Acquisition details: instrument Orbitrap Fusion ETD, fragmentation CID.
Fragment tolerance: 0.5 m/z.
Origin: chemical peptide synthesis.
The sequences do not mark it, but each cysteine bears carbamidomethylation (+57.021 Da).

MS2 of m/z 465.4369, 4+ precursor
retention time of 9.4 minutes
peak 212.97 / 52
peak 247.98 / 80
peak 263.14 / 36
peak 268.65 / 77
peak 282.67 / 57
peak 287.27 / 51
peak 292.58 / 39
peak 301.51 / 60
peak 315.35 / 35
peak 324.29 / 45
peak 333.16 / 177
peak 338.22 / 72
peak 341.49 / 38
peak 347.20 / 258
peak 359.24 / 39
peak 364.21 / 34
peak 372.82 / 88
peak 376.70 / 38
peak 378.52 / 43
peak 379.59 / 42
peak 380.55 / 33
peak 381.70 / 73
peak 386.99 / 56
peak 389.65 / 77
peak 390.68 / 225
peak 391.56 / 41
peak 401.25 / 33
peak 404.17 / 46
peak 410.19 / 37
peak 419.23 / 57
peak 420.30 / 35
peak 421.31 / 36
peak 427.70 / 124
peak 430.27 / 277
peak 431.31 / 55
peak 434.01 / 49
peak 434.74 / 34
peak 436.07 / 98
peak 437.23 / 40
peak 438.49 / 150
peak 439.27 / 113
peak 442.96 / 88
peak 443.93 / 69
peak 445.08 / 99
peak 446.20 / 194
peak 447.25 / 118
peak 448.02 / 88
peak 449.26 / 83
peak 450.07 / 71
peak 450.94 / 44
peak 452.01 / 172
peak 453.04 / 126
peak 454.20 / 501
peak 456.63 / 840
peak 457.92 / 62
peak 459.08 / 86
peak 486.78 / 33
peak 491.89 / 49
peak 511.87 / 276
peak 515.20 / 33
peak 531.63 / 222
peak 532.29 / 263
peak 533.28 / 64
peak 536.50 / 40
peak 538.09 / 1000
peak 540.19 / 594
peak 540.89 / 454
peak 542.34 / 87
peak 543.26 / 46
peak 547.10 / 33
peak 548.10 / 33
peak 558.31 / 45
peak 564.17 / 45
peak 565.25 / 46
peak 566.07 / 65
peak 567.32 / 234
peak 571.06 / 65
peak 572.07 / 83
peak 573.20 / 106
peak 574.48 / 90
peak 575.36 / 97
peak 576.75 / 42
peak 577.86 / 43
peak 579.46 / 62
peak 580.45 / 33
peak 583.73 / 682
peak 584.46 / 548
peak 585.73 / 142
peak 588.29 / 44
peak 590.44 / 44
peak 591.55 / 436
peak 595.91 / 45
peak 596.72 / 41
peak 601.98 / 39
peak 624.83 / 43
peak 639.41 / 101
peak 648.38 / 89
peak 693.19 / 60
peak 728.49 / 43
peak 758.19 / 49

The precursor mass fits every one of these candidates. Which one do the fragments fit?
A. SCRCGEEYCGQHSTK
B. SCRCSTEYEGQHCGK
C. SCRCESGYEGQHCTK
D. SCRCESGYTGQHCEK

D
Matched b and y ion counts: 10 for A, 12 for B, 21 for C and 25 for D.

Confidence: 99%
Peak annotations: 247.98 (b2+), 347.20 (b5++), 390.68 (b6++), 404.17 (b3+), 430.27 (y7++), 436.07 (y3+), 437.23 (y3+ M+1), 511.87 (y8++), 538.09 (y13+++), 540.19 (y9++), 542.34 (b9-H2O++), 564.17 (b4+), 573.20 (y4+), 583.73 (y10++), 591.55 (y14+++), 648.38 (y11++), 693.19 (b5+)